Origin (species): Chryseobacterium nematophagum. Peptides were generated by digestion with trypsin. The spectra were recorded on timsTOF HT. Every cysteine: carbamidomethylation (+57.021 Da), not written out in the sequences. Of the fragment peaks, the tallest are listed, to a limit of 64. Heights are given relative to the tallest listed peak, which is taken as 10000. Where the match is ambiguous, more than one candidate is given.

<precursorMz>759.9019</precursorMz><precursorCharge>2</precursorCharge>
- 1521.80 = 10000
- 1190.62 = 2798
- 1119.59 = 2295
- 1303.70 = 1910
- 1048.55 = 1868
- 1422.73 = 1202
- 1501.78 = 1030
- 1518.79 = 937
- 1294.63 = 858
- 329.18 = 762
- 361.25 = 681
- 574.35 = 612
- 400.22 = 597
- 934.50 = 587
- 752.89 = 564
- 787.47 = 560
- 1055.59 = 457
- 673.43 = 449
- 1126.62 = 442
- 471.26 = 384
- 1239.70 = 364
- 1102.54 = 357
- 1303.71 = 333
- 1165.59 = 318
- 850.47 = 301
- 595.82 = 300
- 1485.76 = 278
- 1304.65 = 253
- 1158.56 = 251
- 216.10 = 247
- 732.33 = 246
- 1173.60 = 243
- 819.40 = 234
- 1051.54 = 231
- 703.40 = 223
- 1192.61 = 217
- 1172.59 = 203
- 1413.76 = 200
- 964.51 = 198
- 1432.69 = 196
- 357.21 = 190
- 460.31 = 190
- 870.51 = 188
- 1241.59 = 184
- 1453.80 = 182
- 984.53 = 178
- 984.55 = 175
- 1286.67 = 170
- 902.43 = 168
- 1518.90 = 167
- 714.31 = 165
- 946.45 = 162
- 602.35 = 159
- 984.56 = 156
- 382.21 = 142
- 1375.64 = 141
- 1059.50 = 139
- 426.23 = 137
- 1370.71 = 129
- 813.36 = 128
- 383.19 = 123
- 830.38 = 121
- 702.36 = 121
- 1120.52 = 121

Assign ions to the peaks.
[(361.25, "y3"), (460.31, "y4"), (574.35, "y5"), (673.43, "y6"), (787.47, "y7"), (934.50, "y8"), (1048.55, "y9"), (1119.59, "y10"), (1190.62, "y11"), (595.82, "y11++"), (1303.70, "y12"), (216.10, "b2"), (329.18, "b3"), (400.22, "b4"), (471.26, "b5"), (732.33, "b7"), (1059.50, "b10"), (1158.56, "b11"), (870.51, "y8-CH4SO"), (984.55, "y9-CH4SO"), (1055.59, "y10-CH4SO"), (1102.54, "y10-NH3"), (1126.62, "y11-CH4SO"), (1173.60, "y11-NH3"), (1239.70, "y12-CH4SO"), (1286.67, "y12-NH3"), (1413.76, "y13-H2O"), (382.21, "b4-H2O"), (383.19, "b4-NH3"), (1241.59, "b12-H2O"), (1518.79, "p")]

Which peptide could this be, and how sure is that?
  SQIAANM[Oxidation]NVNVTLK (prob. 0.99)

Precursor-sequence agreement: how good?
Against the calculated m/z of 759.9009, the error is +1.4 ppm.